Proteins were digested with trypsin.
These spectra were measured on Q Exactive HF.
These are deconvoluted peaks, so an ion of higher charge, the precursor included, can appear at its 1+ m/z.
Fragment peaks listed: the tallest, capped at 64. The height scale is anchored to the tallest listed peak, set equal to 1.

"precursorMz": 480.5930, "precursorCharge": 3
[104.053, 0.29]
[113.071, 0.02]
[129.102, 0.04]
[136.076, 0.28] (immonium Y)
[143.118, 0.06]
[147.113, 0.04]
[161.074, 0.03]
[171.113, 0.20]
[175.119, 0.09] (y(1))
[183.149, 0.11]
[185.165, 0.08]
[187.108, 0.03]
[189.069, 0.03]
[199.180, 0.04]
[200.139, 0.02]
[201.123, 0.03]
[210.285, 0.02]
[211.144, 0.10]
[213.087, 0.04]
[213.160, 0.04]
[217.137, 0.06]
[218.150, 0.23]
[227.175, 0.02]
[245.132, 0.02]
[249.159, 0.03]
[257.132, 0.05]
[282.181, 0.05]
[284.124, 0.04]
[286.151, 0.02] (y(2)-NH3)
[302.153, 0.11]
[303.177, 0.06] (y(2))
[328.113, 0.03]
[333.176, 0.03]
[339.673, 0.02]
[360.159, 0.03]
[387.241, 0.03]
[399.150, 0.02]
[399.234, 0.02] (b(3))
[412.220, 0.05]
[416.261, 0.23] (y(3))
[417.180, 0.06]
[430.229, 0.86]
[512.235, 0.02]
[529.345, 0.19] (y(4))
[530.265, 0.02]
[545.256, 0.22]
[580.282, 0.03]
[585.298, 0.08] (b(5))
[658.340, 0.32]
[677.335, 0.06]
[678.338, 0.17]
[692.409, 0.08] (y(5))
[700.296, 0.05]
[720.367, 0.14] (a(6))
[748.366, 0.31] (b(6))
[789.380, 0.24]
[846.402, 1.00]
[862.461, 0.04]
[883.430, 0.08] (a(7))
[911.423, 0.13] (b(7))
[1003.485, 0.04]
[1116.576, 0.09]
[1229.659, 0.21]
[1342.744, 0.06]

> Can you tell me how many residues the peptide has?
Length: 11 residues.

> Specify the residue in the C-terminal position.
It is arginine (R).

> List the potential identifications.
* LREEGYYILQR (very high)

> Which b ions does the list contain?
b3, b5, b6 and b7.

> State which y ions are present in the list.
y1, y2, y3, y4 and y5.

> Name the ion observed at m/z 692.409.
Peak at m/z 692.409, assigned y(5): the last 5 residues (YILQR), charge 1+.